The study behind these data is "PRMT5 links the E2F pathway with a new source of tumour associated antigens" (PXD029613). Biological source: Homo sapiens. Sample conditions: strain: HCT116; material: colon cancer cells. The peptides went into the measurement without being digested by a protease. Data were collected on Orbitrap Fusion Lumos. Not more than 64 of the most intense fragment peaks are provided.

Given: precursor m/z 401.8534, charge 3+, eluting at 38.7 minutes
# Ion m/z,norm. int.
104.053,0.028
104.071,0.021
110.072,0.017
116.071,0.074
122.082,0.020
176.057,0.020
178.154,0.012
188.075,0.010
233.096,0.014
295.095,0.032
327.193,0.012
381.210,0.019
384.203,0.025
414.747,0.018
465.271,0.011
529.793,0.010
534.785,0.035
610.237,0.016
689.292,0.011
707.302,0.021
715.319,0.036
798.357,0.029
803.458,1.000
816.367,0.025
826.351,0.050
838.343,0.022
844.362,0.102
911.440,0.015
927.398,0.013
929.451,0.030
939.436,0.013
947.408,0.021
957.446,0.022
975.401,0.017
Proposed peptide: MEEEYRHIP
Conf.: 90%
Runners-up: nothing close
PTMs: none
Elemental formula: C52H78N14O17S
Calculated mass: 1202.5390 Da
Mass error: -0.5 ppm
Backbone bonds with an ion: 3 of 8
Source protein: Galactoside alpha-(1,2)-fucosyltransferase 2 (FUT2, Q10981)
Organism: Homo sapiens
Residues whose order the peaks leave open: M1-R6
Annotation: 104.053 imm M; 110.072 imm H; 116.071 y1; 233.096 a2; 838.343 b6; 947.408 a7; 975.401 b7